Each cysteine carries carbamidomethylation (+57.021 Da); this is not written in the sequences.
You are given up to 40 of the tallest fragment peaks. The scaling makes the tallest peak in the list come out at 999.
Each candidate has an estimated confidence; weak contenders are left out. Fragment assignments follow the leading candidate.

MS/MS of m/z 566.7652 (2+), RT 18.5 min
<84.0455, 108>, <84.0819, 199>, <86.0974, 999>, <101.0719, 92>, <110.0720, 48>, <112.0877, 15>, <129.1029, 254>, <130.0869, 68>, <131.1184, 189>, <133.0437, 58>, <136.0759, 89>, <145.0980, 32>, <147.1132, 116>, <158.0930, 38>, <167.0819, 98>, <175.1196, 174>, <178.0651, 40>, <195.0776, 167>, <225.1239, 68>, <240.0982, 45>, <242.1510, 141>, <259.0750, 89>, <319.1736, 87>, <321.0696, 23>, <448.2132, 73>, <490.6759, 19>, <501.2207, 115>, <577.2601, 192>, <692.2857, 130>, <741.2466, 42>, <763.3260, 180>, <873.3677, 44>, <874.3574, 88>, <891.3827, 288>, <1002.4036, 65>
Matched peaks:
| m/z | ion |
|---|---|
| 175.1196 | y(1) |
| 319.1736 | y(3) |
| 448.2132 | y(4) |
| 577.2601 | y(5) |
| 692.2857 | y(6) |
| 763.3260 | y(7) |
| 891.3827 | y(8) |
| 242.1510 | b(2) |
| 158.0930 | y(1)-NH3 |
| 873.3677 | y(8)-H2O |
| 874.3574 | y(8)-NH3 |
| 501.2207 | y(9)-H2O(2+) |
| 225.1239 | b(2)-NH3 |
| 84.0455 | E-H2O immonium |
| 86.0974 | L/I immonium |
| 101.0719 | Q immonium |
| 112.0877 | R-NH3 immonium |
Possible sequences:
  IQQADEESGR (prob. 0.99)
Mods: none
Mass error: +0.2 ppm
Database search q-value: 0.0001
Species: Arabidopsis thaliana
Neutral mass: 1131.516 Da
Residues whose order the peaks leave open: I1-Q2, S8-G9

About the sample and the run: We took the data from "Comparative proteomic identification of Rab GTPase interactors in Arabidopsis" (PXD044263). The sample material stems from Arabidopsis thaliana. Sample details: strain: Col-0; material: roots; treatment: naphthyl acetic acid; dose: 5 µM; time: 3 days after treatment (17 days growth); medium: 0.3x Murashige and Skoog, 1% sucrose, liquid; extract: anti-GFP co-immunoprecipitation of crosslinked microsomes. Digestion: trypsin. Acquisition was done on Q Exactive.